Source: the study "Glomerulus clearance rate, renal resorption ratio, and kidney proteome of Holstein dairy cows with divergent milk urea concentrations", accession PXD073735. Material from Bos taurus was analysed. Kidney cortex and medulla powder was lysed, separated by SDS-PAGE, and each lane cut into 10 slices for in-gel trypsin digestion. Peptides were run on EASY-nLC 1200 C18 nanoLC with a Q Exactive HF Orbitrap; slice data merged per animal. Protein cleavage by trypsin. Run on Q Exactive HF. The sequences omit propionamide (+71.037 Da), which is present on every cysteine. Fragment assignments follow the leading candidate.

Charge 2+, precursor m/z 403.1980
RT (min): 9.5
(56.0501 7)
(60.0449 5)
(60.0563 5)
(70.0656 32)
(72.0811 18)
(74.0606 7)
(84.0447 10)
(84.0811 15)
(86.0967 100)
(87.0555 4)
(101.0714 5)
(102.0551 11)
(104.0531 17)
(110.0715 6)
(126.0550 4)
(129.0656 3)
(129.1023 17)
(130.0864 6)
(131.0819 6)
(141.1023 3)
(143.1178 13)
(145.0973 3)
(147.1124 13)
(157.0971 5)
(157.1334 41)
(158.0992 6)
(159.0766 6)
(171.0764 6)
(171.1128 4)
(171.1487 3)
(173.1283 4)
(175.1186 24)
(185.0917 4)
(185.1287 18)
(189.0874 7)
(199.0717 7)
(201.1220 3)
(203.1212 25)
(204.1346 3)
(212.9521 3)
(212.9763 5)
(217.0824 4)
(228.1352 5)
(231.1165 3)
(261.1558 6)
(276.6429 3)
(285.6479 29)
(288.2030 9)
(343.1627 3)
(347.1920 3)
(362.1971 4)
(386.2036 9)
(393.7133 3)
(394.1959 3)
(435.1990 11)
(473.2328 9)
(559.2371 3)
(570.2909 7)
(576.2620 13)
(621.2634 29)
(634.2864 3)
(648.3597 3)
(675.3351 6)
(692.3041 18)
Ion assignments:
| m/z | ion |
|---|---|
| 147.1124 | y1 |
| 204.1346 | y2 |
| 261.1558 | y3 |
| 435.1990 | y4 |
| 621.2634 | y6 |
| 692.3041 | y7 |
| 185.1287 | b2 |
| 129.1023 | y1-H2O |
| 130.0864 | y1-NH3 |
| 157.1334 | a2 |
| 394.1959 | prec-H2O(2+) |
| 84.0447 | imm. E-H2O |
| 84.0811 | imm. K-NH3 |
| 86.0967 | imm. L/I |
| 102.0551 | imm. E |
Likeliest peptide: LAGECGGK
Confidence: secure, 99%
Mods: only the fixed ones | Calculated mass: 804.3800 Da | Matched intensity: 45% | Protein: Delta-1-pyrroline-5-carboxylate dehydrogenase, mitochondrial (ALDH4A1, A7YWE4) | Position in protein: 311-318 | Stretches of unproven order: G3-E4